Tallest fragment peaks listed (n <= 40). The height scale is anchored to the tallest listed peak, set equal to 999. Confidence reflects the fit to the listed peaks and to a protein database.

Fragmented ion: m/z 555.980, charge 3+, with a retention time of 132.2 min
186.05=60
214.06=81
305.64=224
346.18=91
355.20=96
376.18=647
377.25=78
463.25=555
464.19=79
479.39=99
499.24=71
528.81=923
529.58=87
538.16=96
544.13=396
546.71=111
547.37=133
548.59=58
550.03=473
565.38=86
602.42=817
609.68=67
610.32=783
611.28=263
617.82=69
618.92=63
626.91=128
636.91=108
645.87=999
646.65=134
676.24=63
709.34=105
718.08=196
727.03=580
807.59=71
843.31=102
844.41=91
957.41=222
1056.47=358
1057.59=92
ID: NVTVTDVDIVFSK[+229.1629] [0.99]
Modifications: a TMT 6/10/11-plex tag on K13
Calculated mass: 1664.9188 Da
Intensity explained: 83%
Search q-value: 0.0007
Source protein: Tubulin polymerization-promoting protein (TPPP, O94811)
Protein's organism: Homo sapiens
Observed mass: 1664.918 Da
Order not shown by the fragments: N1-V2, T5-I9
Interpreted peaks:
376.18 y1
463.25 y2
610.32 y3
305.64 y3^2+
709.34 y4
355.20 y4^2+
626.91 y9^2+
676.24 y10^2+
727.03 y11^2+
214.06 b2
957.41 b9
479.39 b9^2+
1056.47 b10
528.81 b10^2+
602.42 b11^2+
645.87 b12^2+
617.82 y9-18^2+
718.08 y11-18^2+
636.91 b12-18^2+
186.05 a2
550.03 prec-18^3+
377.25 y1 isotope
464.19 y2 isotope
611.28 y3 isotope
1057.59 b10 isotope

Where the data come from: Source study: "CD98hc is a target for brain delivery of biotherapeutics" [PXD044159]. The biological source of the sample is Homo sapiens. The sample was digested using trypsin. Fragment spectra were generated by CID and measured on Orbitrap Fusion. Fragment tolerance: 0.5 m/z.